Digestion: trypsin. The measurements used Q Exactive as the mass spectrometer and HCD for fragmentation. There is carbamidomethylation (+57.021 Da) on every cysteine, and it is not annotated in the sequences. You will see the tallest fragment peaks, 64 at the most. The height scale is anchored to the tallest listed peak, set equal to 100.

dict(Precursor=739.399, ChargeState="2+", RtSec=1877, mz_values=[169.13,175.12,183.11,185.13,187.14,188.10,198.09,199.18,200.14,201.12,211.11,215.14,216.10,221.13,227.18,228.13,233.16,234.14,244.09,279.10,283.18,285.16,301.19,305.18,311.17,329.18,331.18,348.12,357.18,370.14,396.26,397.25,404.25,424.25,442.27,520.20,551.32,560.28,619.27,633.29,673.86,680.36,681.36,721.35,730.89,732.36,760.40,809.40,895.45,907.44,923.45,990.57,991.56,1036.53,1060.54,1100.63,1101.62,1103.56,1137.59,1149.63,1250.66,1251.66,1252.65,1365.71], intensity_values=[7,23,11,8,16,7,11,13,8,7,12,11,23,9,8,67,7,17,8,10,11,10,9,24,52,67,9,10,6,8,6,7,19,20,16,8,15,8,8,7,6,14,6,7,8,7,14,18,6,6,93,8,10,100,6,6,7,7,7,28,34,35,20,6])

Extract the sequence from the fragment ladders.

Charge 2+ and m/z 739.399 put the neutral mass of the precursor at 1476.783 Da.

y ladder (C-terminus first), start = water + proton (19.018):
y2 234.14: +215.12 = a gap that could be K + S
y3 305.18: +71.04 = A
y4 404.25: +99.07 = V
y5 551.32: +147.07 = F
y6 680.36: +129.04 = E
y7 809.40: +129.04 = E
y8 923.45: +114.05 = N
y9 1036.53: +113.08 = L/I
y10 1149.63: +113.10 = L/I
y11 1250.66: +101.03 = T
Intact peptide (MH+) less the final y ion: 227.13 = a gap that could be A + R, or L/I + N, or Q + V

b ladder, read from the N-terminal end, beginning with a proton (1.007):
b2 228.13: +227.12 = a gap that could be A + R, or L/I + N, or Q + V
b3 329.18: +101.05 = T
b4 442.27: +113.09 = L/I

Sequence with mass gaps: [227.12]TLLNEEFVA[215.12]. Each L may be isoleucine.

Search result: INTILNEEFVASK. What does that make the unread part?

The gap of 227.12 is IN, calculated 227.127.
The gap of 215.12 is SK, calculated 215.127.
Calculated mass 1476.782 Da; observed 1476.783 Da.

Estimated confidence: almost certain, 99%
Identified fragments: 187.14 TI-CO internal | 188.10 NT-CO internal | 198.09 NT-H2O internal | 199.18 IL-CO internal | 200.14 a2 | 211.11 b2-NH3 | 215.14 TI internal | 216.10 NT internal | 227.18 IL internal | 228.13 b2 | 234.14 y2 | 244.09 NE internal | 301.19 a3 | 305.18 y3 | 311.17 b3-H2O | 329.18 b3 | 357.18 LNE internal | 404.25 y4 | 424.25 b4-H2O | 442.27 b4 | 520.20 NEEF internal | 551.32 y5 | 673.86 y12-H2O++ | 680.36 y6 | 730.89 parent-NH3++ | 809.40 y7 | 923.45 y8 | 1036.53 y9 | 1149.63 y10 | 1250.66 y11 | 1251.66 y11 M+1